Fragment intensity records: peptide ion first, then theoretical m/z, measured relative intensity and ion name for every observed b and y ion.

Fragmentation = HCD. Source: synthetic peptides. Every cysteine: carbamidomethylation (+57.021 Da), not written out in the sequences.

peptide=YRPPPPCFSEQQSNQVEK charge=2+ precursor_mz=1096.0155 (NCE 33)
147.113	12	y1
276.155	20	y2
320.172	100	b2
375.224	20	y3
417.224	6	b3
503.282	9	y4
514.277	2	b4
611.330	7	b5
616.282	2	b10²⁺
617.325	9	y5
680.311	5	b11²⁺
704.357	12	y6
708.383	2	b6
744.340	9	b12²⁺
787.856	5	b13²⁺
832.416	5	y7
839.380	6	y14²⁺
844.878	12	b14²⁺
868.413	7	b7
887.907	5	y15²⁺
908.907	18	b15²⁺
936.433	12	y16²⁺
958.441	10	b16²⁺
960.474	2	y8
1014.484	4	y17²⁺
1015.482	11	b8
1022.963	5	b17²⁺
1089.517	2	y9
1102.514	7	b9
1176.549	4	y10
1231.556	22	b10
1359.615	17	b11
1487.674	13	b12
1574.706	9	b13
1580.701	4	y13
1677.754	9	y14
1688.749	9	b14
1774.807	4	y15
1816.807	6	b15
1871.859	15	y16
1915.876	4	b16

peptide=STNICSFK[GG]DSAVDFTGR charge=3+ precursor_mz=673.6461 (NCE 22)
175.119	2	y1
189.087	16	b2
232.140	4	y2
303.130	21	b3
333.188	9	y3
347.680	6	y6²⁺
383.198	3	y7²⁺
416.214	24	b4
426.714	2	y8²⁺
480.257	21	y4
526.745	3	b8²⁺
576.245	9	b5
584.259	6	b9²⁺
595.283	74	y5
605.297	19	y10²⁺
627.775	6	b10²⁺
663.293	21	b11²⁺
678.831	16	y11²⁺
694.352	61	y6
712.827	7	b12²⁺
722.347	26	y12²⁺
765.389	20	y7
770.341	7	b13²⁺
802.362	100	y13²⁺
810.345	5	b7
852.421	17	y8
858.904	31	y14²⁺
915.926	52	y15²⁺
967.448	21	y9
1052.483	4	b8
1167.510	4	b9
1209.586	3	y10
1325.579	4	b11
1443.686	2	y12

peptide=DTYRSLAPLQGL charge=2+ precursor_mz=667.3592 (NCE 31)
132.102	10	y1
189.123	8	y2
317.182	11	y3
404.203	5	b7²⁺
452.730	16	b8²⁺
509.272	4	b9²⁺
527.319	27	y5
598.356	4	y6
601.812	8	b11²⁺
623.278	2	b5
736.362	16	b6
807.400	100	b7
904.452	2	b8
1017.536	34	b9
1145.595	10	b10
1202.616	3	b11

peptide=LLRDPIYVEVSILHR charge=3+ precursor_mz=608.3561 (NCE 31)
175.119	26	y1
227.175	6	b2
269.677	3	y4²⁺
298.182	3	b5²⁺
312.178	14	y2
313.193	8	y5²⁺
354.724	6	b6²⁺
362.727	11	y6²⁺
383.277	2	b3
425.262	30	y3
427.248	5	y7²⁺
436.255	17	b7²⁺
476.782	6	y8²⁺
485.790	14	b8²⁺
498.303	8	b4
538.346	26	y4
550.311	15	b9²⁺
558.314	6	y9²⁺
595.356	12	b5
625.378	100	y5
643.361	4	b11²⁺
708.440	62	b6
724.446	55	y6
853.489	70	y7
855.489	4	y14²⁺
871.504	62	b7
952.557	24	y8
970.572	22	b8
1099.615	31	b9
1115.621	10	y9
1198.683	3	b10

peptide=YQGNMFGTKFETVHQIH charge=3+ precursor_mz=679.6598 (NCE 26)
156.077	36	y1
267.643	2	y4²⁺
269.161	8	y2
292.129	31	b2
349.151	4	b3
367.701	2	y6²⁺
397.219	4	y3
463.194	2	b4
505.756	2	y8²⁺
534.278	10	y4
569.804	3	y9²⁺
633.347	3	y5
648.838	10	y11²⁺
722.373	13	y12²⁺
734.394	5	y6
787.893	8	y13²⁺
820.880	1	b14²⁺
844.914	5	y14²⁺
863.437	5	y7
873.425	100	y15²⁺
884.909	4	b15²⁺
937.454	7	y16²⁺
941.451	4	b16²⁺
1010.505	6	y8
1138.600	1	y9
1296.670	2	y11

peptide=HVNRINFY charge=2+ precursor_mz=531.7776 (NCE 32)
182.081	21	y1
237.135	33	b2
254.143	9	b4²⁺
310.685	3	b5²⁺
329.150	10	y2
351.178	2	b3
367.706	45	b6²⁺
441.241	22	b7²⁺
507.279	7	b4
620.363	6	b5
712.378	4	y5
734.406	24	b6
826.421	100	y6
881.474	5	b7
925.489	87	y7

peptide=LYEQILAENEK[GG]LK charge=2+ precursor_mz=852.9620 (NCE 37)
147.113	10	y1
260.197	9	y2
277.155	98	b2
406.197	37	b3
502.335	51	y3
534.256	34	b4
631.377	25	y4
647.340	10	b5
745.420	46	y5
831.461	5	b7
874.463	44	y6
945.500	100	y7
1058.584	97	y8
1171.668	32	y9
1299.727	7	y10
1428.769	7	y11

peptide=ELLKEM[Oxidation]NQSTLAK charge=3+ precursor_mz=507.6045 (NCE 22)
147.113	12	y1
218.150	11	y2
243.134	9	b2
260.160	1	y5²⁺
324.190	5	y6²⁺
331.234	6	y3
381.211	6	y7²⁺
432.282	24	y4
437.721	10	b7²⁺
454.729	4	y8²⁺
519.250	14	y9²⁺
519.314	89	y5
583.298	86	y10²⁺
639.840	100	y11²⁺
647.372	15	y6
696.382	6	y12²⁺
761.415	14	y7
1037.493	1	y9